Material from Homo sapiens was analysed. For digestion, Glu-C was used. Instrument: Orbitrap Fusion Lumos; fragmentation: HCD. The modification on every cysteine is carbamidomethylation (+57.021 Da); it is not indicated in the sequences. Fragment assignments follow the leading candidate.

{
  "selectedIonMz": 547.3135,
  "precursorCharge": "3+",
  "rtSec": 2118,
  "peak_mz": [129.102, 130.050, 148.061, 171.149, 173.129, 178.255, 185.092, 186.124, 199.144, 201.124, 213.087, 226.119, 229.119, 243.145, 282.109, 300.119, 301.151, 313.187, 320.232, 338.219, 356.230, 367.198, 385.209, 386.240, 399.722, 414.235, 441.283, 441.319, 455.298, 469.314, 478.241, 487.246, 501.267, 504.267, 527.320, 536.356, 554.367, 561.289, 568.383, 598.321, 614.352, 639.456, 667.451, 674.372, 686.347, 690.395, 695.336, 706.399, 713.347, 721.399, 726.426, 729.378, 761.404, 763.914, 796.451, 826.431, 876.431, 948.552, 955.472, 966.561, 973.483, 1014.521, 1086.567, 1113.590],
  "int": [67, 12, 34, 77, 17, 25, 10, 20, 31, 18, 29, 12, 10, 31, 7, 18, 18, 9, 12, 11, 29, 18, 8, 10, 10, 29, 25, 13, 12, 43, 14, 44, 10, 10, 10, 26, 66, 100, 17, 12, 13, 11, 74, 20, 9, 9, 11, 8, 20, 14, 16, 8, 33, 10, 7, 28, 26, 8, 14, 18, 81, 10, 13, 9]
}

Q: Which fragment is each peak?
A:
* 148.061 = y_1 +E
* 504.267 = y_4 +KDI
* 561.289 = y_5 +G
* 674.372 = y_6 +I
* 761.404 = y_7 +S
* 876.431 = y_8 +D
* 973.483 = y_9 +P
* 487.246 = y_9++
* 1086.567 = y_10 +I
* 721.399 = y_13++ +NKL
* 199.144 = b_2 +VV
* 313.187 = b_3 +N
* 441.283 = b_4 +K
* 554.367 = b_5 +L
* 667.451 = b_6 +I
* 966.561 = b_9 +PDS
* 690.395 = b_13++
* 130.050 = y_1-H2O
* 955.472 = y_9-H2O
* 478.241 = y_9-H2O++
* 536.356 = b_5-H2O
* 948.552 = b_9-H2O
* 171.149 = a_2
* 639.456 = a_6
* 173.129 = internal-SI-CO
* 185.092 = internal-PD-CO
* 186.124 = internal-GK
* 201.124 = internal-SI
* 213.087 = internal-PD
* 229.119 = internal-DI
* 243.145 = internal-NK
* 282.109 = internal-PDS-H2O
* 300.119 = internal-PDS
* 301.151 = internal-GKD
* 356.230 = internal-NKL
* 386.240 = internal-SIGK
* 414.235 = internal-IGKD
* 455.298 = internal-VNKL
* 469.314 = internal-NKLI
* 598.321 = internal-PDSIGK

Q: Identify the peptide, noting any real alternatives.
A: VVNKLIPDSIGKDIE (0.99)

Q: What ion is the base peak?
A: The peak at m/z 561.289 is assigned to y_5, which represents the last 5 residues (GKDIE), charge 1+.

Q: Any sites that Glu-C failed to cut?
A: No.